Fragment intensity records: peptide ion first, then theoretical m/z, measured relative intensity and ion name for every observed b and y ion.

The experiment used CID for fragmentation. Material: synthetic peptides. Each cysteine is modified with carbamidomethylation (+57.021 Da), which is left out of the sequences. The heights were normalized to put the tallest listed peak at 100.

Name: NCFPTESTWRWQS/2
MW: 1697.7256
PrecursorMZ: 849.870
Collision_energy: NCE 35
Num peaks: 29
275.081 12 b2
420.188 8 y3
422.149 30 b3
432.212 1 y6++
475.728 3 y7++
519.202 2 b4
540.249 4 y8++
576.289 19 y4
620.250 5 b5
639.299 7 y10++
640.280 9 b10++
712.833 23 y11++
733.320 17 b11++
749.292 18 b6
762.368 22 y5
792.849 14 y12++
797.349 100 b12++
836.324 7 b7
863.416 10 y6
937.372 8 b8
950.448 18 y7
1079.490 14 y8
1123.451 6 b9
1180.538 4 y9
1277.591 88 y10
1279.552 40 b10
1424.659 19 y11
1465.632 10 b11
1584.690 1 y12

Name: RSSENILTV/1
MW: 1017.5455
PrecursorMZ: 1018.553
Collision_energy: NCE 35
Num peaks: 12
331.172 10 b3
332.218 2 y3
445.302 1 y4
460.215 100 b4
559.345 1 y5
574.258 50 b5
687.342 25 b6
688.388 2 y6
775.420 2 y7
800.426 56 b7
862.452 2 y8
901.474 98 b8

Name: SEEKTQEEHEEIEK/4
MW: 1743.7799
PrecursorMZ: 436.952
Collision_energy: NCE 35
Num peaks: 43
138.581 1 y2++
147.113 1 y1
195.123 1 y3++
217.082 12 b2
262.133 1 y6+++
276.155 1 y2
288.137 1 b5++
305.147 1 y7+++
324.166 1 y5++
346.124 1 b3
348.161 1 y8+++
352.167 1 b6++
366.828 1 b9+++
389.239 1 y3
392.695 1 y6++
409.842 1 b10+++
416.688 2 b7++
452.857 1 b11+++
457.217 4 y7++
467.228 6 y11+++
474.219 1 b4
481.209 1 b8++
510.242 100 y12+++
518.282 2 y4
521.738 2 y8++
533.565 1 b13+++
549.739 2 b9++
553.257 9 y13+++
575.267 1 b5
614.260 1 b10++
636.291 6 y10++
647.325 2 y5
678.781 2 b11++
700.339 1 y11++
703.326 1 b6
735.323 3 b12++
764.860 1 y12++
784.384 1 y6
829.381 1 y13++
832.368 1 b7
913.426 1 y7
961.411 1 b8
1042.469 1 y8

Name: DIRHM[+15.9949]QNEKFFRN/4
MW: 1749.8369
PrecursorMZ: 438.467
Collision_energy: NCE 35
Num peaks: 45
133.061 3 y1
145.085 1 y2++
193.113 2 b3++
218.619 3 y3++
223.776 1 b5+++
229.118 8 b2
237.803 1 y5+++
261.643 16 b4++
266.462 2 b6+++
280.817 2 y6+++
289.162 11 y2
292.153 33 y4++
304.477 10 b7+++
318.831 2 y7+++
335.160 5 b5++
347.491 9 b8+++
356.200 7 y5++
385.219 9 b3
390.189 23 b9+++
436.230 1 y3
439.212 1 b10+++
456.211 27 b7++
456.216 27 y10+++
477.743 9 y7++
488.235 15 b11+++
508.249 100 y11+++
520.733 36 b8++
522.278 21 b4
540.268 15 b12+++
541.773 16 y8++
545.944 20 y12+++
583.299 53 y4
584.780 47 b9++
615.290 19 y9++
658.314 2 b10++
669.314 3 b5
683.820 3 y10++
711.394 3 y5
731.848 1 b11++
761.870 1 y11++
797.372 1 b6
840.436 1 y6
911.415 1 b7
954.479 1 y7
1040.458 1 b8

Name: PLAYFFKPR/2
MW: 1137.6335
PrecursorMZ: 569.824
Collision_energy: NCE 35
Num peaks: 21
175.119 5 y1
211.144 28 b2
272.172 23 y2
274.171 1 y4++
282.181 42 b3
347.705 12 y5++
400.267 25 y3
429.237 13 y6++
434.242 2 b7++
445.245 22 b4
464.756 100 y7++
521.298 43 y8++
547.335 73 y4
592.313 13 b5
694.404 89 y5
739.381 15 b6
857.467 59 y6
867.476 11 b7
928.504 95 y7
964.529 3 b8
1041.588 9 y8

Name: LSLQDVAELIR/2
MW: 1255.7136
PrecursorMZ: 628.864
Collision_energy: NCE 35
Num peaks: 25
175.119 1 y1
201.123 4 b2
288.203 18 y2
301.187 1 y5++
314.207 2 b3
350.721 1 y6++
401.287 24 y3
408.235 1 y7++
442.266 13 b4
472.264 8 y8++
528.806 66 y9++
530.330 35 y4
557.293 16 b5
572.322 15 y10++
601.367 100 y5
656.361 16 b6
700.435 34 y6
727.398 8 b7
815.462 87 y7
856.441 9 b8
943.521 45 y8
969.525 8 b9
1056.605 11 y9
1082.609 7 b10
1143.637 5 y10

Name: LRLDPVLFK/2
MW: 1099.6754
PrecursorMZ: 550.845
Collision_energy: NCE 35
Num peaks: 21
249.655 1 b4++
270.192 2 b2
294.181 15 y2
298.182 1 b5++
302.197 1 y5++
383.277 1 b3
404.258 2 b7++
407.265 9 y3
416.252 1 y7++
477.792 2 b8++
494.303 1 y8++
498.303 100 b4
506.334 1 y4
595.356 1 b5
603.386 81 y5
694.425 15 b6
718.413 1 y6
807.509 37 b7
831.497 4 y7
954.577 21 b8
987.599 1 y8

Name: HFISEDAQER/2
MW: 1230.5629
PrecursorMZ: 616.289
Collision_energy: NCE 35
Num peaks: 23
175.119 1 y1
285.135 46 b2
304.162 1 y2
307.650 1 b5++
374.167 1 y6++
398.219 10 b3
417.683 1 y7++
432.220 1 y3
464.712 1 b8++
474.225 1 y8++
485.251 2 b4
503.257 25 y4
529.233 1 b9++
547.759 2 y9++
618.284 1 y5
729.320 14 b6
747.327 7 y6
800.357 1 b7
834.359 55 y7
928.416 2 b8
947.443 100 y8
1057.458 3 b9
1094.511 29 y9

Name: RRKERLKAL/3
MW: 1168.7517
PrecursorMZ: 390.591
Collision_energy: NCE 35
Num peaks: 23
132.102 11 y1
157.108 8 b2++
166.121 1 y3++
203.139 11 y2
221.156 16 b3++
300.713 5 y5++
313.210 100 b2
331.234 9 y3
363.728 16 b5++
365.235 11 y6++
420.270 12 b6++
429.282 4 y7++
441.304 1 b3
444.318 3 y4
484.317 23 b7++
507.333 6 y8++
519.836 43 b8++
570.347 1 b4
600.419 7 y5
726.448 1 b5
729.462 2 y6
839.532 1 b6
857.557 2 y7

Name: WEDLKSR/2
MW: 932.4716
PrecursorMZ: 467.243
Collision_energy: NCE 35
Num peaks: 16
175.119 3 y1
252.169 2 y4++
262.151 18 y2
309.682 8 y5++
316.129 25 b2
336.671 1 b5++
374.203 6 y6++
380.187 4 b6++
390.246 19 y3
431.156 11 b3
503.330 20 y4
544.240 5 b4
618.357 100 y5
672.335 2 b5
747.400 21 y6
759.367 13 b6